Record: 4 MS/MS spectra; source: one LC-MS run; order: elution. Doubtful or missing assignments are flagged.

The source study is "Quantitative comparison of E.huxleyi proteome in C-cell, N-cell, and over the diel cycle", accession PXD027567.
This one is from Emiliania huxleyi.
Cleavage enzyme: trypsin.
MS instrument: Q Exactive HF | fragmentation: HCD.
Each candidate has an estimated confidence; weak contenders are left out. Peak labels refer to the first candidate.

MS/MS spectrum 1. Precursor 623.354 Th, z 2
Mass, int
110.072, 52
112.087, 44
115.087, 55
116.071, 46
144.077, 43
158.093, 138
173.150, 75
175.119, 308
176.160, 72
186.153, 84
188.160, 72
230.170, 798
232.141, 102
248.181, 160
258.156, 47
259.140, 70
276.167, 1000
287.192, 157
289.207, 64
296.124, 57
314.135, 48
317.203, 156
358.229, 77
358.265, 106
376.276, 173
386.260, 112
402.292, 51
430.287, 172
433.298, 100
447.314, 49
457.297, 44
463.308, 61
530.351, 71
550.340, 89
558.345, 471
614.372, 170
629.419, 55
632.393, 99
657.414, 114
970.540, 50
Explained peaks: y1 = 175.12; y2 = 276.17; b1 = 317.20; b2 = 430.29; b3 = 558.35; b4 = 657.41; b7 = 970.54; y1-NH3 = 158.09; y2-H2O = 258.16; y2-NH3 = 259.14; a1 = 289.21; a2 = 402.29; a3 = 530.35; a4 = 629.42; internal-PTD-H2O = 296.12; internal-PTD = 314.14; immonium R-NH3 = 112.09; cleaved tag = 230.17
What it could be:
* [TMT6plex]-SLQVPTDTR: 85%
Chemical formula: C50[13C]4H93N14[15N]O18
Theoretical neutral mass: 1244.6928 Da
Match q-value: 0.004

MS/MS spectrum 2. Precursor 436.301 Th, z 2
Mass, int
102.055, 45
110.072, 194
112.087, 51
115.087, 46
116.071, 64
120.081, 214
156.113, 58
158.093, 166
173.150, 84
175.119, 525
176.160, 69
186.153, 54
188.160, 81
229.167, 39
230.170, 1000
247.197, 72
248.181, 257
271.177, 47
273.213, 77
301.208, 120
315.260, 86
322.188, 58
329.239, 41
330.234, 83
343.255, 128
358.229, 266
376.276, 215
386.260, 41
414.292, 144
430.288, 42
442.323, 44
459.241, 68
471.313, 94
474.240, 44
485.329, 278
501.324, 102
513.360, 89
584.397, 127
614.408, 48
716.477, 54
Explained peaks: no ion series assigned
What it could be: no confident match

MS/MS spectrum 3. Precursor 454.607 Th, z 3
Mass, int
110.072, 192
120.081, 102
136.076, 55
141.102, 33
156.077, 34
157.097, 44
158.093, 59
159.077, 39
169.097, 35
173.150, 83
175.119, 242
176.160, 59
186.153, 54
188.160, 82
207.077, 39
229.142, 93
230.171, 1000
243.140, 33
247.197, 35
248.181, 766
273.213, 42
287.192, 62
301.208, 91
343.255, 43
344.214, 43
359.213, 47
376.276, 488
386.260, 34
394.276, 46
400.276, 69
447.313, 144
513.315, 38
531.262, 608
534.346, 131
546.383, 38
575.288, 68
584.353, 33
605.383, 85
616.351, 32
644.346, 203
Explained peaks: y1 = 376.28; y2 = 447.31; y3 = 534.35; y4 = 605.38; b1 = 359.21; b3 = 531.26; b4 = 644.35; a4 = 616.35; cleaved tag = 230.17
What it could be:
* [TMT6plex]-EGDIIASAK[TMT6plex]: 99%
Chemical formula: C54[13C]8H106N12[15N]2O19
Theoretical neutral mass: 1360.7968 Da
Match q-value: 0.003

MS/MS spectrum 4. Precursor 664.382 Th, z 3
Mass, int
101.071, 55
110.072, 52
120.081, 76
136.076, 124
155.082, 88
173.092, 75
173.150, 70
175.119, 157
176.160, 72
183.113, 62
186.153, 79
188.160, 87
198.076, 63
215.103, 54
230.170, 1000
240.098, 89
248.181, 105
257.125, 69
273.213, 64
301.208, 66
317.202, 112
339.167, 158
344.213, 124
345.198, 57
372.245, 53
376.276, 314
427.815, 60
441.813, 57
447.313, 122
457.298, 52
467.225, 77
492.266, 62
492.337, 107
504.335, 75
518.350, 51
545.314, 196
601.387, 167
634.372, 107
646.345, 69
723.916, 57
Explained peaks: no ion series assigned
What it could be: unassigned